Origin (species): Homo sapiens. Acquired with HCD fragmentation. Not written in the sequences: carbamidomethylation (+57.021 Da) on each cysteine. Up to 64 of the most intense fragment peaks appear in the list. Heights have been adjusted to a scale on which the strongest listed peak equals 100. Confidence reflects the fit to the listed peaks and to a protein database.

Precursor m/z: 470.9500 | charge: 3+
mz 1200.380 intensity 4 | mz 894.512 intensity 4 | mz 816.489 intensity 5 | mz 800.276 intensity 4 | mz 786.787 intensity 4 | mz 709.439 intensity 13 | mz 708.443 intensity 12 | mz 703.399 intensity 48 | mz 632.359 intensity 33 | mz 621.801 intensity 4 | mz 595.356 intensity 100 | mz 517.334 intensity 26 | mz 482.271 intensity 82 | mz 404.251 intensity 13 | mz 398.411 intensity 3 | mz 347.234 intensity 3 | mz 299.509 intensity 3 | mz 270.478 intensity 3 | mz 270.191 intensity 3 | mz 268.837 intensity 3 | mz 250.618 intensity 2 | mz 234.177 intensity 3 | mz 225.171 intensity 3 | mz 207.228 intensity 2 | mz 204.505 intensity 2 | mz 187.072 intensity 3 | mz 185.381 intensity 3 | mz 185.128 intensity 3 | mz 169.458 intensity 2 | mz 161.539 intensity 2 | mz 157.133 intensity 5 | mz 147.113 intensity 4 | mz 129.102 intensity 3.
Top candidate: RIPDILADLGSIK
ID confidence: very high
Modifications: none | Intensity explained: 86% | Bond coverage: 9 of 12 | Taxon: Homo sapiens
Fragment annotation: y1-H2O+ (129.102), y1+ (147.113), internal LA-CO (157.133), internal LA (185.128), internal AD (187.072), b2+ (270.191), y3+ (347.234), y4+ (404.251), b4+ (482.271), y5+ (517.334), b5+ (595.356), y6+ (632.359), y7+ (703.399), b6+ (708.443), y8+ (816.489), b8+ (894.512)